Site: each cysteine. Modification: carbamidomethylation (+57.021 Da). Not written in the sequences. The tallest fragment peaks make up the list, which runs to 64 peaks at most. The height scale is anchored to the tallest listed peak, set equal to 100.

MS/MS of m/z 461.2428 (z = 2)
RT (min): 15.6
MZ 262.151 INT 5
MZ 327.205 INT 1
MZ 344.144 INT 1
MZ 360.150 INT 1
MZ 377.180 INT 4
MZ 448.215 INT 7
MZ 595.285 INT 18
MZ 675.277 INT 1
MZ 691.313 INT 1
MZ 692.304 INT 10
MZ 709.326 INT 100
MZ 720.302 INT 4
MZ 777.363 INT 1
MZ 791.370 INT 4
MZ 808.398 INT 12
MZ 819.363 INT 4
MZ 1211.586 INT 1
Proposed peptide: LVNFADSR 99%
Chemical formula: C40H64N12O13
Calculated monoisotopic mass: 920.4716 Da
Precursor mass error: -0.6 ppm
Cleavages seen: 6 of 7
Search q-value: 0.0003
Precursor neutral mass: 920.471 Da
Order not fixed by the main ion series: S7-R8
Interpreted peaks: 262.151 y2, 327.205 b3, 360.150 y3-NH3, 377.180 y3, 448.215 y4, 595.285 y5, 691.313 y6-H2O, 692.304 y6-NH3, 709.326 y6, 791.370 y7-NH3, 808.398 y7

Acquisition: The sample under study is from Phytophthora nicotianae. Experimental condition: material: zoospore cell body membrane fraction; time: zoospore stage; medium: V8 liquid medium, then 2% water agar for 7 days, zoospores released in water; extract: membrane-enriched (Mem-PER), SDS-PAGE gel band in-gel tryptic digest. Peptides were generated by digestion with trypsin. The instrument in this experiment was timsTOF Pro.